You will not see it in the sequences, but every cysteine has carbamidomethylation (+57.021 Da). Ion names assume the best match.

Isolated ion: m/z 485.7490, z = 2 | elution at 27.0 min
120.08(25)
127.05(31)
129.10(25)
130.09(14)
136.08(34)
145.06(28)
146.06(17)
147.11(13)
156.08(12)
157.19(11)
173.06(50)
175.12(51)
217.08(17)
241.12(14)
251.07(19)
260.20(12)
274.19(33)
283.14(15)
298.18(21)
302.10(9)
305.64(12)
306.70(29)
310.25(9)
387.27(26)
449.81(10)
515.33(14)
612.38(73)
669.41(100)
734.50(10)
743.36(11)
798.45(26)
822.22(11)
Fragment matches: y1 (175.12), y2 (274.19), y3 (387.27), y4 (515.33), y5 (612.38), y5^2 (306.70), y6 (669.41), y7 (798.45), b2 (173.06), b3 (302.10), y5-NH3^2 (298.18), a2 (145.06), GPQ internal (283.14)
What it could be: {"GDEGPQIVR": "99%"}
Modified residues: none
Calculated mass: 969.4880 Da
Error: -4.6 ppm
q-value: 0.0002
From protein: DNA, SC111 (AO090701000336, Q2U8Q4)
Protein's organism: Aspergillus oryzae
Order taken from the database: G1-D2

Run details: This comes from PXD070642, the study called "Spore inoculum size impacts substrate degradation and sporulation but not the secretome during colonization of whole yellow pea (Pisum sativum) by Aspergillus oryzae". The study covers Lathyrus oleraceus and Aspergillus oryzae RIB40. Sample details: material: aqueous extract of colonized pea; time: 7 days; medium: whole yellow pea (solid-state fermentation). Digested with trypsin. Data were collected on Orbitrap Exploris 480.